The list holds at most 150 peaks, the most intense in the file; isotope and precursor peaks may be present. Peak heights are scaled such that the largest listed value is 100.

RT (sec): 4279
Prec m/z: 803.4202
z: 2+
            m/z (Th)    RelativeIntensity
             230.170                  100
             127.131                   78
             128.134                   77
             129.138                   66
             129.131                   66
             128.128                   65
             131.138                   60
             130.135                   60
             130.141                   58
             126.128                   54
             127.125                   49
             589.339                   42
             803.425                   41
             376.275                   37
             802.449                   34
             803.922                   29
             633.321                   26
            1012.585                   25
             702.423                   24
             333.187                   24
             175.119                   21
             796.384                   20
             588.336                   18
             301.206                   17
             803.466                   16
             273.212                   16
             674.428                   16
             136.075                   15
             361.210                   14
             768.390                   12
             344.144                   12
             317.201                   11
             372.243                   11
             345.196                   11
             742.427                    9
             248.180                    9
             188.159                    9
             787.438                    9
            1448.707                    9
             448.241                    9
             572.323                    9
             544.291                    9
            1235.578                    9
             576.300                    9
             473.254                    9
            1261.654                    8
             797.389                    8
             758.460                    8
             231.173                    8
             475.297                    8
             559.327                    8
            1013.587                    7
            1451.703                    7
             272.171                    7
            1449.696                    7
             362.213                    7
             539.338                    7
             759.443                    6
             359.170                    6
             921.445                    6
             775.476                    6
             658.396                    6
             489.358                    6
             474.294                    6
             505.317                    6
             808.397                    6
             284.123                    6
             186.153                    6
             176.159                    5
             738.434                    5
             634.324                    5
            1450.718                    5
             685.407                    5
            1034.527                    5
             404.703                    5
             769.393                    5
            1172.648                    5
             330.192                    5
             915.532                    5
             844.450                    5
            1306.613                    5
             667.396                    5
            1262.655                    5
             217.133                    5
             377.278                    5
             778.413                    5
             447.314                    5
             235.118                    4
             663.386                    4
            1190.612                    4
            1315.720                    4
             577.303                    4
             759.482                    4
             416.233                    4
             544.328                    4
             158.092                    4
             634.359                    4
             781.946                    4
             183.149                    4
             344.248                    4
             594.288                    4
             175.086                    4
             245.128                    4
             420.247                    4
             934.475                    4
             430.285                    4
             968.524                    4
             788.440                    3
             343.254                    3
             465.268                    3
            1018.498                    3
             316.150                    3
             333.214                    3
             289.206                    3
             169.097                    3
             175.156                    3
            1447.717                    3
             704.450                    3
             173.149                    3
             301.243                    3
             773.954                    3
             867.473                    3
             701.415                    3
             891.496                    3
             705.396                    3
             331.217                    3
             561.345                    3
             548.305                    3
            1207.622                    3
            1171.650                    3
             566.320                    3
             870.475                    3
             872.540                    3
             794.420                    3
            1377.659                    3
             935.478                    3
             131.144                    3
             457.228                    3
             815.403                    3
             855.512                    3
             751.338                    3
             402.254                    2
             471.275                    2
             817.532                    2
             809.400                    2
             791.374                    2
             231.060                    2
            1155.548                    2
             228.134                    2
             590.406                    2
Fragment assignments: 126.128 is reporter, 127.125 is reporter, 127.131 is reporter, 128.128 is reporter, 128.134 is reporter, 129.131 is reporter, 129.138 is reporter, 130.135 is reporter, 130.141 is reporter, 131.138 is reporter, 131.144 is reporter, 158.092 is y(1)-NH3, 175.119 is y(1), 230.170 is cleaved tag, 231.173 is cleaved tag M+1, 317.201 is a(1), 345.196 is b(1), 416.233 is b(2), 473.254 is b(3), 544.328 is a(4), 572.323 is b(4), 667.396 is b(5)-H2O, 685.407 is b(5), 742.427 is b(6), 751.338 is y(7), 794.420 is precursor-H2O²⁺, 803.425 is precursor²⁺, 803.922 is precursor²⁺ M+1, 855.512 is b(7), 921.445 is y(9), 1034.527 is y(10), 1171.650 is b(11), 1190.612 is y(12), 1261.654 is y(13), 1262.655 is y(13) M+1
Shortlist:
- (+229.16)-DAGVLGLSSAAMER | 90%
Calculated mass: 1604.8395 Da; Mass error: -8.5 ppm; Matched intensity: 53%; Species: Drosophila melanogaster; Measured neutral mass: 1604.826 Da; Order taken from the database: S8-A11, M12-E13

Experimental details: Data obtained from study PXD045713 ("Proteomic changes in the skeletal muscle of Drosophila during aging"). The sample comes from Drosophila melanogaster. Sample details: run type: fraction series; strain: w1118; material: thorax (skeletal muscle), male; mixed conditions: age 1 week and 8 weeks; fraction: 2. Protein cleavage by trypsin. The instrument was Orbitrap Fusion, and the fragmentation method was HCD.